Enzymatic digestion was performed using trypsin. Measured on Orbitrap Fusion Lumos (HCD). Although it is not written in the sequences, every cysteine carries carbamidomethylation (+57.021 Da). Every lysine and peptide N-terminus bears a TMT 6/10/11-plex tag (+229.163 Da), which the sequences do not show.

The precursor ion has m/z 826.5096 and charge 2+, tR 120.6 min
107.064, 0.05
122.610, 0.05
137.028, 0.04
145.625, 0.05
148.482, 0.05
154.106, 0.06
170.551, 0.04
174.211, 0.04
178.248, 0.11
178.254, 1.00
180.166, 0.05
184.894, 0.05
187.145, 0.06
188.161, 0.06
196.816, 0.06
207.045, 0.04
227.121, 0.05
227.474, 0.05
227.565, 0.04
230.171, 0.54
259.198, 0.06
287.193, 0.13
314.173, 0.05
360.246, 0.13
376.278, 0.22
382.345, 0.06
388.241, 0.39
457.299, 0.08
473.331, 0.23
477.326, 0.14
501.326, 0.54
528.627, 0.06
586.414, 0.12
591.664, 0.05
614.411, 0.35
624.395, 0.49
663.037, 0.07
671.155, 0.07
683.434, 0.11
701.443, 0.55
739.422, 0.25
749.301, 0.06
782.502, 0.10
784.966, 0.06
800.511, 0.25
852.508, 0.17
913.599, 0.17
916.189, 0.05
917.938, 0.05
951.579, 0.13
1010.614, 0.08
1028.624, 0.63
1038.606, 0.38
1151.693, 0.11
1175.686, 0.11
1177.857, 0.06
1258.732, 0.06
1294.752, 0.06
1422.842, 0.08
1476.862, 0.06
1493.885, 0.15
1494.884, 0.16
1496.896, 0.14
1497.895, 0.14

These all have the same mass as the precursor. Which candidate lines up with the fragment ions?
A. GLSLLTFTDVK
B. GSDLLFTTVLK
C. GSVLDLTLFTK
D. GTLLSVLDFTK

D: GTLLSVLDFTK. The number of matched b and y ions is 2 for A, 2 for B, 6 for C and 17 for D.

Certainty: very strong
Interpreted peaks:
376.28 → y1
477.33 → y2
624.40 → y3
739.42 → y4
852.51 → y5
951.58 → y6
1038.61 → y7
1151.69 → y8
287.19 → b1
388.24 → b2
501.33 → b3
614.41 → b4
701.44 → b5
800.51 → b6
913.60 → b7
1028.62 → b8
1175.69 → b9
683.43 → b5-H2O
782.50 → b6-H2O
1010.61 → b8-H2O
1258.73 → b10-H2O
259.20 → a1
360.25 → a2
473.33 → a3
586.41 → a4
230.17 → tag ion